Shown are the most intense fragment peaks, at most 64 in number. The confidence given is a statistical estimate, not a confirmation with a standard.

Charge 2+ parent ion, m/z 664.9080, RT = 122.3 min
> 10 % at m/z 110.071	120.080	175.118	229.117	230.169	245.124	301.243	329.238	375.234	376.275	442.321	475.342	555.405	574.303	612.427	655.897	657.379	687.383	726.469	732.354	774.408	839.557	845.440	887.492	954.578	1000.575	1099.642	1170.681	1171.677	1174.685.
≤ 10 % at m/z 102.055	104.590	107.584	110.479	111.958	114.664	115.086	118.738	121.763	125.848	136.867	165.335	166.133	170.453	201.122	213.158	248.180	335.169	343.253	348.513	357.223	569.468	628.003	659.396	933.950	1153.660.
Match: [TMT6plex]-VLIGNIDLSR
Estimated confidence: 0.99
Next best: none
Modified residues: a TMT 6/10/11-plex tag on the N-terminus; Monoisotopic mass: 1327.8026 Da; Precursor error: -0.9 ppm; Species: Felis catus; Observed mass: 1327.801 Da; Order not shown by the fragments: L8-S9
Peak labels:
  175.118 y1
  375.234 y3
  774.408 y7
  887.492 y8
  1000.575 y9
  329.238 b1
  442.321 b2
  555.405 b3
  612.427 b4
  726.469 b5
  839.557 b6
  954.578 b7
  245.124 y2-NH3
  357.223 y3-H2O
  301.243 a1
  655.897 p-H2O(2+)
  201.122 int LS
  229.117 int ID
  230.169 intact tag

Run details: Species of origin: Felis catus. Peptides were generated by digestion with trypsin. Data acquired on Orbitrap Fusion Lumos.